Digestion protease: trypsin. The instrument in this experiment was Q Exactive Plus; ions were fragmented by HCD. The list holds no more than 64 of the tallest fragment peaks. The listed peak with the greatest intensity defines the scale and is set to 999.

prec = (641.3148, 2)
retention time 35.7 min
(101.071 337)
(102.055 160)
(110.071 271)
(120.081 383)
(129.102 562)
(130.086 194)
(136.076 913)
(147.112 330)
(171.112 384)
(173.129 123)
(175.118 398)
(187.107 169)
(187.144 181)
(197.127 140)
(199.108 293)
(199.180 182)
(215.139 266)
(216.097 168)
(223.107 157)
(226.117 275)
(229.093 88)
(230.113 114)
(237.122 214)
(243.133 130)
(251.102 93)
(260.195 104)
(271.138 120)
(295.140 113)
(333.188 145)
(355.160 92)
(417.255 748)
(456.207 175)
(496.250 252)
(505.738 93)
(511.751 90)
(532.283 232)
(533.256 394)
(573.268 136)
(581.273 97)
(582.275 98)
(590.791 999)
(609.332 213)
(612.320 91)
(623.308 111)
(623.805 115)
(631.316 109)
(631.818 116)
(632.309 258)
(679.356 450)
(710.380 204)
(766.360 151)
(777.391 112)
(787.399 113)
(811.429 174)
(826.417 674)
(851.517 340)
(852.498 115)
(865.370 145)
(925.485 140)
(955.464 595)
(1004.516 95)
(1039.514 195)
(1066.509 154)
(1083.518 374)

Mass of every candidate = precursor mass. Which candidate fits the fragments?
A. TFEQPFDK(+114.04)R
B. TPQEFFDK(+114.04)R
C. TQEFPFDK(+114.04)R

B, sequence TPQEFFDK(+114.04)R.

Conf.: near certain, 99%
Peaks accounted for: {"y1": 175.118, "y2": 417.255, "y3": 532.283, "y4": 679.356, "y5": 826.417, "y6": 955.464, "y7": 1083.518, "y8^2": 590.791, "b2": 199.108, "b4": 456.207, "b7": 865.370, "y7-H2O^2": 533.256, "y8-NH3^2": 582.275, "a2": 171.112, "parent-H2O^2": 632.309, "int PQ": 226.117, "int PQE": 355.160, "imm. Q": 101.071, "imm. E": 102.055, "imm. F": 120.081}